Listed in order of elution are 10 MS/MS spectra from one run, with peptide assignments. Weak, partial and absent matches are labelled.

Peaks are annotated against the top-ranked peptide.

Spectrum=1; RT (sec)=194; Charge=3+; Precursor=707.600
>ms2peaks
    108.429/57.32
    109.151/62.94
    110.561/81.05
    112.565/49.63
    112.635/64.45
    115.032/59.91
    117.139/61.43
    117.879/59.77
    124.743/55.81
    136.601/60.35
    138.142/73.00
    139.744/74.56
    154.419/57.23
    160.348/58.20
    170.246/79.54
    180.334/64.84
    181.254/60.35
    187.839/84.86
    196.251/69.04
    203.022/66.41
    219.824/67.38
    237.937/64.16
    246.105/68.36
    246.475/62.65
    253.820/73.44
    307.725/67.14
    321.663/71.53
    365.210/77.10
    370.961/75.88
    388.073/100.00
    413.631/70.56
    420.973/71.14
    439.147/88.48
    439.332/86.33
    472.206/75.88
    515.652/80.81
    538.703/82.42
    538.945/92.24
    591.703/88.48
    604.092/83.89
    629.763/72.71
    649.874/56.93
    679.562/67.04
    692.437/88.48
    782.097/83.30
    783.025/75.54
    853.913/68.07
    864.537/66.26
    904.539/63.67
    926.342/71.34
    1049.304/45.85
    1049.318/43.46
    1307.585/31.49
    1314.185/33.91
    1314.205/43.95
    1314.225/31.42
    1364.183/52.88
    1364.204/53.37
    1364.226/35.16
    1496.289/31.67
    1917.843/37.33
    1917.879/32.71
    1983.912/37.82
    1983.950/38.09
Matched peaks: none made
Call: unidentified

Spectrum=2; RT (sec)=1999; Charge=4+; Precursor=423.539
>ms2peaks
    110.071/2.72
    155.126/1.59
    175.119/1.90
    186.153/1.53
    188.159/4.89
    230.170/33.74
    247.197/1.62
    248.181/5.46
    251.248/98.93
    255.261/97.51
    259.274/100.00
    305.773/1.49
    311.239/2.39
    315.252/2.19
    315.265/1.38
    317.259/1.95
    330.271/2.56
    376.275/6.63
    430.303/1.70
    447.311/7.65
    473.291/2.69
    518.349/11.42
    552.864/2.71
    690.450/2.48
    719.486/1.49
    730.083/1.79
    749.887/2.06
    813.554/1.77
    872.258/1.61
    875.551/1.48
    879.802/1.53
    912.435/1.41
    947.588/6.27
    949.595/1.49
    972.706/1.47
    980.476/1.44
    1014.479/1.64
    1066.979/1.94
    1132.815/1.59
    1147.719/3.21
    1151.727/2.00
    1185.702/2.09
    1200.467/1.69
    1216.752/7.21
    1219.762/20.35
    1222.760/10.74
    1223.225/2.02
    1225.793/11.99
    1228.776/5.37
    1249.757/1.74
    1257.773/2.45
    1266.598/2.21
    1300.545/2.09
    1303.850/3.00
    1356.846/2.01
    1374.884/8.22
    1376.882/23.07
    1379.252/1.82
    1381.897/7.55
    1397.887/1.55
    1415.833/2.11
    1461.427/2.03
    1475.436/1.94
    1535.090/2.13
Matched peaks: 376.28 is y1 | 447.31 is y2 | 518.35 is y3 | 552.86 is y6++ | 230.17 is whole tag
Call: (tmt)-K(tmt)TQK(tmt)AAK(tmt) (confidence 75%)

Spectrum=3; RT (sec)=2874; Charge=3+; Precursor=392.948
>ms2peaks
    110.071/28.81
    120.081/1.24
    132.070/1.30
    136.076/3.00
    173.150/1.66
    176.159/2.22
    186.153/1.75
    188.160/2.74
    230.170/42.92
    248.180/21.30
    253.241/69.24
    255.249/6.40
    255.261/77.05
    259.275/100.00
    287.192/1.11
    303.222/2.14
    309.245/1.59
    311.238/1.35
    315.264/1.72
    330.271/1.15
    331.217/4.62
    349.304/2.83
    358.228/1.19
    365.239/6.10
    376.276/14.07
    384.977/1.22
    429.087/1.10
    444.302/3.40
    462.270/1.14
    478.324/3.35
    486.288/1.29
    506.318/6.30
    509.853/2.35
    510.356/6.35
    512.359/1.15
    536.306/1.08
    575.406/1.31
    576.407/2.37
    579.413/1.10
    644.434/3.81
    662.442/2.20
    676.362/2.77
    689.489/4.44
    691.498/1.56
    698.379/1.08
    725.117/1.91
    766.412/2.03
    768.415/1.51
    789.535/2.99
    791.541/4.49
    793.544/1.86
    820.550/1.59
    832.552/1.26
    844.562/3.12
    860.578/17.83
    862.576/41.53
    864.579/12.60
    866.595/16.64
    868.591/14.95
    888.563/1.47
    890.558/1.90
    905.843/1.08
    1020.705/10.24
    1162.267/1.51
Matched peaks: none made
Call: unidentified

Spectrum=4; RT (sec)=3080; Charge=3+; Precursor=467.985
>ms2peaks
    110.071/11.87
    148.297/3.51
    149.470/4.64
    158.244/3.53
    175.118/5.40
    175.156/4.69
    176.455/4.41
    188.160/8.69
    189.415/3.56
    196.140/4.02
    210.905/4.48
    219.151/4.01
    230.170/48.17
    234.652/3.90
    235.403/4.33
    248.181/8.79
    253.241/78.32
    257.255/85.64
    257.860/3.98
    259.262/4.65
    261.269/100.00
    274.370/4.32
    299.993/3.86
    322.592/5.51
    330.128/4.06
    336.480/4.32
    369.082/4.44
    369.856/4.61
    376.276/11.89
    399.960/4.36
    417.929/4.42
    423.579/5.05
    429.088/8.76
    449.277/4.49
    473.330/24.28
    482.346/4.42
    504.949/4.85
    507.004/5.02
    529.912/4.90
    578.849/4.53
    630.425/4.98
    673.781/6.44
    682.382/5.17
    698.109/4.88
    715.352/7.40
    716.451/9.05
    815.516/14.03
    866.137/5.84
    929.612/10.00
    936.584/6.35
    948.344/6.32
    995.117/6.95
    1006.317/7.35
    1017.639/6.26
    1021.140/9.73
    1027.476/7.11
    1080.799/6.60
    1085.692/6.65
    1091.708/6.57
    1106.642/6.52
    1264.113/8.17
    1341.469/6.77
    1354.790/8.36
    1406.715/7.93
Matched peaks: 376.28 is y1 | 473.33 is y2 | 716.45 is y5 | 815.52 is y6 | 929.61 is b5 | 230.17 is whole tag
Call: (tmt)-K(tmt)VAATPK(tmt) (confidence 60%)

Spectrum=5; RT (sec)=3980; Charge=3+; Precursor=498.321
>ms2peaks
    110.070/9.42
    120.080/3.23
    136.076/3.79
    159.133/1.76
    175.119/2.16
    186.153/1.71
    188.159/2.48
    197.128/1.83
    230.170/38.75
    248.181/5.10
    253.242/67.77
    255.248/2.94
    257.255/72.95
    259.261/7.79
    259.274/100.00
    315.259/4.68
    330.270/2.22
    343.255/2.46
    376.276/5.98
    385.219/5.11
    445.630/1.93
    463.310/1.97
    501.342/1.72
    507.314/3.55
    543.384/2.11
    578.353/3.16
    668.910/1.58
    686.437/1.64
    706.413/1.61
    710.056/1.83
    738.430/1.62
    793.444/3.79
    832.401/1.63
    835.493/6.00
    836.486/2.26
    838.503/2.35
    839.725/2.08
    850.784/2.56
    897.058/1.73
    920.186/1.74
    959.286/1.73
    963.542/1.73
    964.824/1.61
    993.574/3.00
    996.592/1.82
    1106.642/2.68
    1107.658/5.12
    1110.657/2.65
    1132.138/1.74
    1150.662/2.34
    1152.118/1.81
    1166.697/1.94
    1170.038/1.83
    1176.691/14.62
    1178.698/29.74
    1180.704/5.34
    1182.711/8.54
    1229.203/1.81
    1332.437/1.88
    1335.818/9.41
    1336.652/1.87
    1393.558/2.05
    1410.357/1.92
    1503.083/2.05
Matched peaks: 376.28 is y1 | 507.31 is y2 | 578.35 is y3 | 706.41 is y4 | 793.44 is y5 | 343.26 is b1 | 315.26 is a1 | 230.17 is whole tag
Call: (tmt)-LK(tmt)SQAMK(tmt) (confidence 90%)

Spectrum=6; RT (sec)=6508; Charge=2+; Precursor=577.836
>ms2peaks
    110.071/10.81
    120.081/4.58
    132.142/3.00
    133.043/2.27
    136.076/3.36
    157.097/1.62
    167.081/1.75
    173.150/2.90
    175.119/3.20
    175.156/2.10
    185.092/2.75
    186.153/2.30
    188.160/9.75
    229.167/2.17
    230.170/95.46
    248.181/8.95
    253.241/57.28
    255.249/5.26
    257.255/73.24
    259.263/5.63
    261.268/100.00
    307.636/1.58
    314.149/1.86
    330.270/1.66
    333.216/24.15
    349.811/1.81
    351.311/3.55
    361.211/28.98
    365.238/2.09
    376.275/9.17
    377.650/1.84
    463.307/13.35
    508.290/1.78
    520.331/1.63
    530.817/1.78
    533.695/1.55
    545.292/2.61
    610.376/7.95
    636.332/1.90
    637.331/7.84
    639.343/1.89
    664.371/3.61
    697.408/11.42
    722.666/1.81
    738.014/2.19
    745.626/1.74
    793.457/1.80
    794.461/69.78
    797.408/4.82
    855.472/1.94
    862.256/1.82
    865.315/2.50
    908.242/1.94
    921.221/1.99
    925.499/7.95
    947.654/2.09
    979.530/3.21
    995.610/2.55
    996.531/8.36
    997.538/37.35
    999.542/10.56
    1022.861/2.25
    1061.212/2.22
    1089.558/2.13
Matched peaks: none made
Call: no peptide assigned

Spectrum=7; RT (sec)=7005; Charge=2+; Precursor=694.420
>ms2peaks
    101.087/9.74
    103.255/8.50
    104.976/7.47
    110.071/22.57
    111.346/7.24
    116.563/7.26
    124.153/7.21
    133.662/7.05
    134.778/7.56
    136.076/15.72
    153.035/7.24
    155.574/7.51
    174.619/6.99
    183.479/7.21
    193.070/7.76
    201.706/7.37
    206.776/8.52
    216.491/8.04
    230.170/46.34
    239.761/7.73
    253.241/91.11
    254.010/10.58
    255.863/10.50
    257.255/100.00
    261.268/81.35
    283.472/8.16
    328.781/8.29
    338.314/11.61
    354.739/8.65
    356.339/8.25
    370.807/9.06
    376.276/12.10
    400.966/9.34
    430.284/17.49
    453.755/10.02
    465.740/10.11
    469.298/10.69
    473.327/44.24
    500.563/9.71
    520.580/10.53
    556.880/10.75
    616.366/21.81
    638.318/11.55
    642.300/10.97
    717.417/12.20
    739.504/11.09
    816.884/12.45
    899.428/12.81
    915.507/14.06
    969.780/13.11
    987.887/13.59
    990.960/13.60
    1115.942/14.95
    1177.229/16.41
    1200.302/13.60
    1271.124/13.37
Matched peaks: 376.28 is y1 | 473.33 is y2 | 430.28 is b2 | 616.37 is b3 | 717.42 is b4 | 915.51 is b6 | 230.17 is whole tag
Call: (tmt)-SIWTPTPK(tmt) (confidence 75%)

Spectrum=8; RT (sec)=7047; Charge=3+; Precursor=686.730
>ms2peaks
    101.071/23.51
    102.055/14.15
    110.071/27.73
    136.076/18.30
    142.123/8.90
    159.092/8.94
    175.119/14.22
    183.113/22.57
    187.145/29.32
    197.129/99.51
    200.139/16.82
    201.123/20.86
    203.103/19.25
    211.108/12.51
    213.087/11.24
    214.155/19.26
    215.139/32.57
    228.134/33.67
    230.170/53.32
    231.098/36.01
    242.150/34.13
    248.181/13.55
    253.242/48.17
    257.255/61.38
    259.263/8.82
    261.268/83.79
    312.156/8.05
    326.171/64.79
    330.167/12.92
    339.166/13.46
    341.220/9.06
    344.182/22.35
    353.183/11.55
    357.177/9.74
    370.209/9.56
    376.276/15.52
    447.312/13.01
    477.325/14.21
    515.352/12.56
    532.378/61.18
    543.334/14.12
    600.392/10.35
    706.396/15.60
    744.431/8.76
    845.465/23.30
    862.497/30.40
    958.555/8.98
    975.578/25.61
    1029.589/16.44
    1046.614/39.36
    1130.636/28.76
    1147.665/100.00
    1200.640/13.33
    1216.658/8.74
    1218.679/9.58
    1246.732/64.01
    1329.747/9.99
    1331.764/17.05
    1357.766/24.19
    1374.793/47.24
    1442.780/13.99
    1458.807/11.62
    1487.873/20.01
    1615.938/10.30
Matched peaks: none made
Call: unidentified

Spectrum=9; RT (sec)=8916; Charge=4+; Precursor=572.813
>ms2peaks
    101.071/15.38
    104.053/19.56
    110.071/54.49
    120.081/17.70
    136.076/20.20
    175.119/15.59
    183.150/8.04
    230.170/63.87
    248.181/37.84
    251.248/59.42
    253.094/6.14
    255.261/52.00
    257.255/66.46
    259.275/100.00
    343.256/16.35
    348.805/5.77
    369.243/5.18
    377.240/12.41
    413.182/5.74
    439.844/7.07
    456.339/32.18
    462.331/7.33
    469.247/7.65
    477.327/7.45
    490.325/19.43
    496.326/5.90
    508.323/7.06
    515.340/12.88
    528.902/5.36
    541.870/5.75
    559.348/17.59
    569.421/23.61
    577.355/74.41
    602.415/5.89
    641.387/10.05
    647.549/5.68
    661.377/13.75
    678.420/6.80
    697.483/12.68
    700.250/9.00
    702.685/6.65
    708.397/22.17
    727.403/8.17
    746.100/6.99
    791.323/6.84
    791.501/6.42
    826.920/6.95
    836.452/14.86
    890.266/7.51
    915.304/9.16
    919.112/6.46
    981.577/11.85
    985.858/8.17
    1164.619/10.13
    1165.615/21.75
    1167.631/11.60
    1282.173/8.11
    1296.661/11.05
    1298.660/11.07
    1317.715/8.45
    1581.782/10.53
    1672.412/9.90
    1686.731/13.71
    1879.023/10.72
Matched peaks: 175.12 is y1 | 661.38 is y10++ | 377.24 is b1 | 490.33 is b2 | 577.36 is b3 | 708.40 is b4 | 836.45 is b5 | 678.42 is y3-NH3 | 559.35 is b3-H2O | 462.33 is a2 | 101.07 is Imm-Q | 104.05 is Imm-M | 120.08 is Imm-F | 136.08 is Imm-Y | 230.17 is whole tag
Call: (tmt)-FISMQMGGNLGEVYK(tmt)R (confidence 90%)

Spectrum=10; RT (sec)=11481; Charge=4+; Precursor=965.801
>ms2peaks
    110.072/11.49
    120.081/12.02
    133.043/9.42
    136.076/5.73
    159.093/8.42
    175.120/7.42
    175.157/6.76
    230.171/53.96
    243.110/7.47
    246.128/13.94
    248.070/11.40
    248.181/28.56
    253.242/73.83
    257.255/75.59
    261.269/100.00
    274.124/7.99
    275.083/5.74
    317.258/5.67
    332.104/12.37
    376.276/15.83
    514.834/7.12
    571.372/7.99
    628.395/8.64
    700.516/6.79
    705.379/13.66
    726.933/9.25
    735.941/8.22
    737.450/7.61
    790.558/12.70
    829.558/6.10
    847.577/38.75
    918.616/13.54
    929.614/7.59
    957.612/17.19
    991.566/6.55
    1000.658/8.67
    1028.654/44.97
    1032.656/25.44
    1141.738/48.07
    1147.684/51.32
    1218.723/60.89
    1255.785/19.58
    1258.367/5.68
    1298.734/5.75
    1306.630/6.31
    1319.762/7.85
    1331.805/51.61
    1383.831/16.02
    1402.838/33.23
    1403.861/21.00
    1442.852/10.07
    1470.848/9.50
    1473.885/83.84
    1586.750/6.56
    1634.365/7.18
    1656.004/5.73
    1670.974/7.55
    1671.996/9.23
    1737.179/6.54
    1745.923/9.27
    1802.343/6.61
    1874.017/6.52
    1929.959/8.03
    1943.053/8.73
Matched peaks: none made
Call: unknown
Several fragments fit a peptide of similar m/z: (tmt)-LK(tmt)EGAAINQSLSC(cam)LGNC(cam)IAALADNAGGK(tmt)K(tmt), 4+, precursor 966.05. Ions: 376.28 is y1 | 700.52 is b2 | 790.56 is y3 | 829.56 is b3 | 847.58 is y4 | 918.62 is y5 | 957.61 is b5 | 1028.65 is b6 | 1032.66 is y6 | 1141.74 is b7 | 1147.68 is y7 | 1218.72 is y8 | 1255.79 is b8 | 1331.81 is y9 | 1383.83 is b9 | 1402.84 is y10 | 1473.89 is y11 | 1670.97 is b12

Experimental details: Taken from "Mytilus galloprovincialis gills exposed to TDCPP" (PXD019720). The sample under study is from Mytilus galloprovincialis. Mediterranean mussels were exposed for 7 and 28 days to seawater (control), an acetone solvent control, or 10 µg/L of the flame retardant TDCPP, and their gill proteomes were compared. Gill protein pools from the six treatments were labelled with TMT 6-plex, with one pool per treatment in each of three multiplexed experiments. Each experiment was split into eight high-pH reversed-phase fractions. Sample details: run type: fraction series; material: gills; mixed conditions: control, solvent control (acetone) and TDCPP 10 µg/L at 7 and 28 days; extract: high pH reversed-phase peptide fraction; fraction: fraction 8. The digestion used trypsin. Acquisition was done on LTQ Orbitrap Elite.